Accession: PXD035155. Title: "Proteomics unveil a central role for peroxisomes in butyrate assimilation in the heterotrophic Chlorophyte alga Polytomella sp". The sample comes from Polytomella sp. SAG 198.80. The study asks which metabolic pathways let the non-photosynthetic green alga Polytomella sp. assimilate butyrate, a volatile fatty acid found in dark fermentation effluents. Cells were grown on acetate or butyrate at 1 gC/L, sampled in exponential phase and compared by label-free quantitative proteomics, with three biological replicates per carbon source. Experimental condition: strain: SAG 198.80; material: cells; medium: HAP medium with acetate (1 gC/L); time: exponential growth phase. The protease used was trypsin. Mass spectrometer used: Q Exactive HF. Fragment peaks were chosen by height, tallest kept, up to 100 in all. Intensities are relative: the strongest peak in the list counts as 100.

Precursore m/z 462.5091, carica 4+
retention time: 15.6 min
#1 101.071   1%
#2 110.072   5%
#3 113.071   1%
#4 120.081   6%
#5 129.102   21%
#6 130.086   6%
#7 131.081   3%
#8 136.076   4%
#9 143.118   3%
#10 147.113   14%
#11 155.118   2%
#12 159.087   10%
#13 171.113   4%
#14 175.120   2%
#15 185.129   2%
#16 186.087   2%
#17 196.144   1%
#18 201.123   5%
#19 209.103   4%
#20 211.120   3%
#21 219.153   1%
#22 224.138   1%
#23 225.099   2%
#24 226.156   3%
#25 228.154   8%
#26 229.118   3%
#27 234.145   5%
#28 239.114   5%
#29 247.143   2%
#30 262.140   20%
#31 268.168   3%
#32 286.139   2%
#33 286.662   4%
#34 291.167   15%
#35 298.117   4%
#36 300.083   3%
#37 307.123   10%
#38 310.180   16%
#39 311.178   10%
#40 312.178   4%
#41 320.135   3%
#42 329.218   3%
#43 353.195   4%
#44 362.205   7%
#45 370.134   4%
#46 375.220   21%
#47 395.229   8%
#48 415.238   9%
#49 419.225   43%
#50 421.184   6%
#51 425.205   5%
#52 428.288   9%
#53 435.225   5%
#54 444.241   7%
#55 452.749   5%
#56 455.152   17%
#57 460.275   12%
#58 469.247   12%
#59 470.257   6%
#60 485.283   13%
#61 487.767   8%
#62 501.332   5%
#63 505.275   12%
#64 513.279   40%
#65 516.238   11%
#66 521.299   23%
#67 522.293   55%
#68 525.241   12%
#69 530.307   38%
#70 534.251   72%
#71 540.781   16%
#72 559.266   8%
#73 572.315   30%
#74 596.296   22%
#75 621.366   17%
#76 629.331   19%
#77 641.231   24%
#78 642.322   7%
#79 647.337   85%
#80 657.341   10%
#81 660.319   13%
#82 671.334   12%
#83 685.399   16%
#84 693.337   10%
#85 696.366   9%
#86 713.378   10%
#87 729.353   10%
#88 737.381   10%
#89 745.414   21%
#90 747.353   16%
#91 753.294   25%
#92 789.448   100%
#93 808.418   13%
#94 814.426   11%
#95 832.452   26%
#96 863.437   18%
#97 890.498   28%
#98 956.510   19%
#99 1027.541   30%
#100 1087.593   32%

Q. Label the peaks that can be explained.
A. 147.113 y1 | 234.145 y2 | 291.167 y3 | 362.205 y4 | 419.225 y5 | 534.251 y6 | 647.337 y7 | 329.218 b3 | 428.288 b4 | 444.241 b8^2 | 487.767 b9^2 | 1087.593 b10 | 129.102 y1-18 | 130.086 y1-17 | 516.238 y6-18 | 629.331 y7-18 | 956.510 b9-18 | 186.087 GAG internal | 286.139 LDG internal

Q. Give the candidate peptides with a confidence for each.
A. KVTVTKDDSIILDGAGSK (prob. 0.99)

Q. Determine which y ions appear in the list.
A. y1, y2, y3, y4, y5, y6 and y7.

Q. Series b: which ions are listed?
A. b3, b4, b8, b9 and b10.

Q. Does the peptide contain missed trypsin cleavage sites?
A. 2, located after K1 and K6.